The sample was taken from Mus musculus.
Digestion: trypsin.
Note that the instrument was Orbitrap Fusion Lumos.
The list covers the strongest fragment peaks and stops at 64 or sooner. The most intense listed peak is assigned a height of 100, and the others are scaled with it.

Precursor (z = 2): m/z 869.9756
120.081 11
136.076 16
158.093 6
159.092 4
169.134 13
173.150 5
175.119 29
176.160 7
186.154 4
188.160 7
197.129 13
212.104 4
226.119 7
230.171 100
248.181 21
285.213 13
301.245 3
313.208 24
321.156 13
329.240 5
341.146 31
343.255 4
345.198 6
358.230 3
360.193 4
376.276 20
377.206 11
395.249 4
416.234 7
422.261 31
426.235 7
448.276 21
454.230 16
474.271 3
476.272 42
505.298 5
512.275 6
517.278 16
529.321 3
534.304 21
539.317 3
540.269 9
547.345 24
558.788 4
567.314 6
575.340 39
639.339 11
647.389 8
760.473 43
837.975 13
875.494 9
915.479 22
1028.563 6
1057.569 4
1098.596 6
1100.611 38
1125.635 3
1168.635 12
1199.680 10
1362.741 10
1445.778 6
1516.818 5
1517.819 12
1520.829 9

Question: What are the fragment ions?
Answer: 136.076 [imm Y], 158.093 [y1-NH3], 175.119 [y1], 230.171 [cleaved tag], 321.156 [y2-NH3], 341.146 [internal PQD], 360.193 [internal YVP], 377.206 [b1], 454.230 [internal PQDL], 476.272 [b2-CH4SO], 512.275 [a2], 517.278 [y4-NH3], 534.304 [y4], 540.269 [b2], 567.314 [internal PQDLL], 575.340 [b3-CH4SO], 639.339 [b3], 647.389 [y5], 760.473 [y6], 837.975 [precursor-CH4SO 2+], 875.494 [y7], 915.479 [b6-CH4SO], 1028.563 [b7-CH4SO], 1100.611 [y9], 1199.680 [y10], 1362.741 [y11]

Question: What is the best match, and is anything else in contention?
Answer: (+229.16)-M(+15.99)YVPQDLLPVYR
Reliability: high

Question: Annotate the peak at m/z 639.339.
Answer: At m/z 639.339 the ion is b3, which denotes the first 3 residues (MYV), charge 1+.

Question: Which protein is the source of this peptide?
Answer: Pyridoxal kinase (Pdxk, Q8K183), residues 126 to 137.

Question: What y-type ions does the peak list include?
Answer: y1, y4, y5, y6, y7, y9, y10 and y11.